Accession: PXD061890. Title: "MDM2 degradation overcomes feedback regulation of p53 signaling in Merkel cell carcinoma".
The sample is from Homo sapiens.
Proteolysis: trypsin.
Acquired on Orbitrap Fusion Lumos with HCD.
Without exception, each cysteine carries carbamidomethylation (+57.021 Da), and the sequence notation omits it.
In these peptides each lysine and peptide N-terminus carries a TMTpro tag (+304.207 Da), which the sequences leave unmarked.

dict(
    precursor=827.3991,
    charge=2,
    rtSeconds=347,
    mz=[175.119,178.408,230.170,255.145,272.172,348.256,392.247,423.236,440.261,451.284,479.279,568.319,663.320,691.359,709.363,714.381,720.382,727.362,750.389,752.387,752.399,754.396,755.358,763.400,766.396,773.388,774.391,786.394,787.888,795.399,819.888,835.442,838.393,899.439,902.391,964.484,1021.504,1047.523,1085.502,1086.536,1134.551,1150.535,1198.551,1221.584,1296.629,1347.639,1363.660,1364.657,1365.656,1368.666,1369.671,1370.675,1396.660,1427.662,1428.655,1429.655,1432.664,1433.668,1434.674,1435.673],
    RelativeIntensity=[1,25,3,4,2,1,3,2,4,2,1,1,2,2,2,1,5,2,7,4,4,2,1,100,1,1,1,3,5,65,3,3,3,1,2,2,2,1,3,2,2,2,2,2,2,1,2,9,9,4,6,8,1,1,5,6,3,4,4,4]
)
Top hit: SSM(ox)EM(ox)PSQPAPR
Match probability: 90%
Formula: C61[13C]7H113N17[15N]2O24S2
Theoretical neutral mass: 1652.7823 Da
Error: +0.8 ppm
Intensity explained: 30%
Bonds covered: 8 of 11
From protein: Ubiquitin carboxyl-terminal hydrolase 28 (USP28, Q96RU2)
Measured neutral mass: 1652.784 Da
Stretches of unproven order: M3-E4, P6-S7, P9-A10
Ion assignments: 175.119 = y1+, 255.145 = y2-NH3+, 272.172 = y2+, 392.247 = b1+, 423.236 = y4-NH3+, 440.261 = y4+, 451.284 = a2+, 479.279 = b2+, 568.319 = y5+, 691.359 = b4-CH4SO+, 727.362 = a4+, 752.399 = y7+, 755.358 = b4+, 795.399 = precursor-CH4SO++, 835.442 = y8-CH4SO+, 838.393 = b5-CH4SO+, 899.439 = y8+, 902.391 = b5+, 964.484 = y9-CH4SO+, 1150.535 = b8-CH4SO+, 1198.551 = y11-CH4SO+